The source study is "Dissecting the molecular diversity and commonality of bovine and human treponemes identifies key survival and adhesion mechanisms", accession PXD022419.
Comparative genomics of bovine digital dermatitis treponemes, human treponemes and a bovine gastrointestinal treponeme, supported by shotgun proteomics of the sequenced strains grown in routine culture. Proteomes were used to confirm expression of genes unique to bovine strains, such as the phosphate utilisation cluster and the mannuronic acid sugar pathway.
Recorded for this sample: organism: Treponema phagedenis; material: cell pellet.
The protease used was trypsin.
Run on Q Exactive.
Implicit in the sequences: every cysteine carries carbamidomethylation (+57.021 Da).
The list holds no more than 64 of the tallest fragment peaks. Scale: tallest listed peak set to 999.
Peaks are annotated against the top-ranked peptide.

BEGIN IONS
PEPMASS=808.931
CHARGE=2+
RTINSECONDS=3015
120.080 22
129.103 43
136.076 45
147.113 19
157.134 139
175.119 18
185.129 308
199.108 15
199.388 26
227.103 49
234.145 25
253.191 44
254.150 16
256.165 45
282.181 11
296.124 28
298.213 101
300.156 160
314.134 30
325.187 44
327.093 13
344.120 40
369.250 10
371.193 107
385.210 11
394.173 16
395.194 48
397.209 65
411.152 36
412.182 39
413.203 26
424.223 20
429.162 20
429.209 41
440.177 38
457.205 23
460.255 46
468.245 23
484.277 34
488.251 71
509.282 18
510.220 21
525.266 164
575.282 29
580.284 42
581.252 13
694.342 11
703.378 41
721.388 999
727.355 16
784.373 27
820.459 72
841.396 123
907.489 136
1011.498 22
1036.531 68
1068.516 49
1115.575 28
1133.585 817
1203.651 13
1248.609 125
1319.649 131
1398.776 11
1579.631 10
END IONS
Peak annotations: 129.103 y1-H2O, 136.076 Y immonium, 147.113 y1, 157.134 a2, 185.129 b2, 199.108 internal-PE-CO, 227.103 internal-PE, 234.145 y2, 254.150 internal-PVG, 256.165 internal-AIA, 296.124 internal-PES-H2O, 298.213 b3, 300.156 internal-IAD, 314.134 internal-PES, 325.187 internal-PVGA, 369.250 b4, 371.193 internal-AIAD, 397.209 y3, 413.203 internal-PESV, 429.162 internal-DPES, 468.245 y4, 484.277 b5, 488.251 internal-PVGAY, 525.266 y5, 575.282 internal-PVGAYS, 703.378 y7-H2O, 721.388 y7, 820.459 y8, 907.489 y9, 1036.531 y10, 1115.575 y11-H2O, 1133.585 y11, 1248.609 y12, 1319.649 y13
Sequence: IAIADPESVPVGAYSK [99%]
Chemical formula: C73H117N17O24
Theoretical neutral mass: 1615.8457 Da
Matched intensity: 82%
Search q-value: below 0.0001
Measured neutral mass: 1615.847 Da